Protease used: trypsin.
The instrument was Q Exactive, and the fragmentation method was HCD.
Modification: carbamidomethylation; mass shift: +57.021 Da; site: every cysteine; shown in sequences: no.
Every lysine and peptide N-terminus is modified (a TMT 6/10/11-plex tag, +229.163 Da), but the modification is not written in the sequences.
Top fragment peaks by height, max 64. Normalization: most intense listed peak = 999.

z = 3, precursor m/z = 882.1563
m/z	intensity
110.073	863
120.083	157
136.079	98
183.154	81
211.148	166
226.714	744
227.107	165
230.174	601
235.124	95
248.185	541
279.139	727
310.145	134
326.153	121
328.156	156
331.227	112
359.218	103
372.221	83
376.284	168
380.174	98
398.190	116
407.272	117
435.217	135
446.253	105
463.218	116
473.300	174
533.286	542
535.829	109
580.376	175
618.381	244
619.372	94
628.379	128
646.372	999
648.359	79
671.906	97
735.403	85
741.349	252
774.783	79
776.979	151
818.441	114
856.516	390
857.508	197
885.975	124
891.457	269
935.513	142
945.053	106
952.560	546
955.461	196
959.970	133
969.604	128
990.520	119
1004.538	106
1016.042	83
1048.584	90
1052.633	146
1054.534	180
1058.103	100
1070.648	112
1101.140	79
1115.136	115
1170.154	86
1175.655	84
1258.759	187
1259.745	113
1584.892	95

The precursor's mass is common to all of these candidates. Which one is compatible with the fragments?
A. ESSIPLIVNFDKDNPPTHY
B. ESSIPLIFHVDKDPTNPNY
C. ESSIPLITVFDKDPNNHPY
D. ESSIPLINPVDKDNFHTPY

C. Matched b and y ion counts: 7 for A, 6 for B, 12 for C and 8 for D.

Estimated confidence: 99%
Assignments: b4 = 646.37, Imm-H = 110.07, y2 = 279.14, cleaved tag = 230.17, b13++ = 952.56, b3 = 533.29, b6 = 856.52, y6 = 741.35, a4 = 618.38, b6 13C = 857.51, internal DK = 473.30, internal IP = 211.15, Imm-F = 120.08, b8-H2O = 1052.63, b7 = 969.60, y13-H2O++ = 885.98, internal PNN = 326.15, y3-H2O = 398.19, internal PNNH = 463.22, b16++ = 1115.14, a1 = 331.23, b8 = 1070.65, b2 = 446.25, b1 = 359.22, b15++ = 1058.10, Imm-Y = 136.08, internal HP = 235.12, internal FDKD = 735.40, internal IP-CO = 183.15